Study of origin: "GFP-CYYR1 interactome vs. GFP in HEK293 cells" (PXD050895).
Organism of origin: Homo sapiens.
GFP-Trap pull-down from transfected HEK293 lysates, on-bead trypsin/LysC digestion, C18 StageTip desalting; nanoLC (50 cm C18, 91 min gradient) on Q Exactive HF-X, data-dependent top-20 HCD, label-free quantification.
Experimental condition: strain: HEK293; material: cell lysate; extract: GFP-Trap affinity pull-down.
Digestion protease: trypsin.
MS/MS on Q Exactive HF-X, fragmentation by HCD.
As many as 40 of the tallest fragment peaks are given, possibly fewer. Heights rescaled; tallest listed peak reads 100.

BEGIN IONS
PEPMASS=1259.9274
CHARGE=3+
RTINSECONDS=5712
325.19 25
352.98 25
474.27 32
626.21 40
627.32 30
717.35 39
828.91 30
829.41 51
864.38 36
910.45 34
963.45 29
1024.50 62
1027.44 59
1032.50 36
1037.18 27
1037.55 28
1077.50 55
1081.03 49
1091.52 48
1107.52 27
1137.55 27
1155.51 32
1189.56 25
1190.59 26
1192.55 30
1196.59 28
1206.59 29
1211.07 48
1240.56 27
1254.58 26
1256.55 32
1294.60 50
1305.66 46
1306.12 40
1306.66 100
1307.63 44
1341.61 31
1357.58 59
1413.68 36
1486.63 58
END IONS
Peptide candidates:
1. FAEKEELMLVHSLEYIDLMETTQYM[Oxidation]NEGELR 90%
Mods: oxidation on M25; Molecular formula: C165H257N39O56S3; Precursor error: -0.5 ppm; Bond coverage: 14 of 30; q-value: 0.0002; Protein: Protein deacetylase HDAC6 (HDAC6, Q9UBN7); Location: 135-165; Measured neutral mass: 3776.760 Da; Order not shown by the fragments: F1-L9, H11-E14, I16-D17, N26-E27, G28-R31
Ion assignments: 1024.50 is b17(2+), 1027.44 is y8, 1357.58 is y11, 1486.63 is y12, 829.41 is b7-H2O, 1294.60 is y21(2+), 1081.03 is b18(2+), 1091.52 is b9, 1211.07 is b20(2+), 717.35 is y6, 864.38 is y7, 910.45 is b15(2+), 1155.51 is y9, 1256.55 is y10, 474.27 is y4, 828.91 is b14(2+), 1192.55 is y10-CH4SO, 963.45 is y8-CH4SO, 1137.55 is b19-H2O(2+), 1190.59 is b10